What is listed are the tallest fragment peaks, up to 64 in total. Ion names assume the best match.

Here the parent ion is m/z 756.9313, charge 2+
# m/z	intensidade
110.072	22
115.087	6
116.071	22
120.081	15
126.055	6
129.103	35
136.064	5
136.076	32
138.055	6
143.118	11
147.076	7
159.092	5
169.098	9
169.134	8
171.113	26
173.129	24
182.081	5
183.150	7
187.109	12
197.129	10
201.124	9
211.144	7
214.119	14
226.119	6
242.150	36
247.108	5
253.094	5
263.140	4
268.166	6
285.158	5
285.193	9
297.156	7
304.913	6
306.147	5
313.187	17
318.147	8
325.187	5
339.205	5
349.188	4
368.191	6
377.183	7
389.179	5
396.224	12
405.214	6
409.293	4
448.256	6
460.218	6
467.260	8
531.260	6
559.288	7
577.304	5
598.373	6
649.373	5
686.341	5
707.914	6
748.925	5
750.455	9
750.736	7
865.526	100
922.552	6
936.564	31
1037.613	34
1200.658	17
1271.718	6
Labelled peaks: y1 +P (116.071); y2 +A (187.109); y6 (598.373); y9 +PVA (865.526); y10 +A (936.564); y11 +T (1037.613); y13 +AY (1271.718); b2 +VA (171.113); b3 +A (242.150); b4 +A (313.187); b6 +YT (577.304); y2-H2O (169.098); b6-H2O (559.288); a2 (143.118); a4 (285.193); int(PV-CO) (169.134); int(PV) (197.129); int(AAA) (214.119); int(APV) (268.166); int(AAY) (306.147); int(APVA) (339.205); int(AAAY) (377.183); Y immonium (136.076)
Top hit: VAAAYTAPVAARLAAP
Certainty: secure
Lower-ranked matches: n/a
Modified residues: none
Molecular formula: C69H113N19O19
Theoretical neutral mass: 1511.8460 Da
Mass error: +1.3 ppm
Intensity explained: 56%
Bonds covered: 9 of 15
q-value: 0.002
Order taken from the database: V1-A2, P8-A10, A11-A14

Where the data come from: Taxon: Hermetia illucens. Sample details: material: whole larvae; time: fifth-instar larvae, 24 h after challenge; treatment: untreated control; extract: 8 M urea lysate, ultrafiltration filtrate (peptides). Protease treatment was omitted before the peptides were measured. Acquired on Q Exactive HF-X with HCD.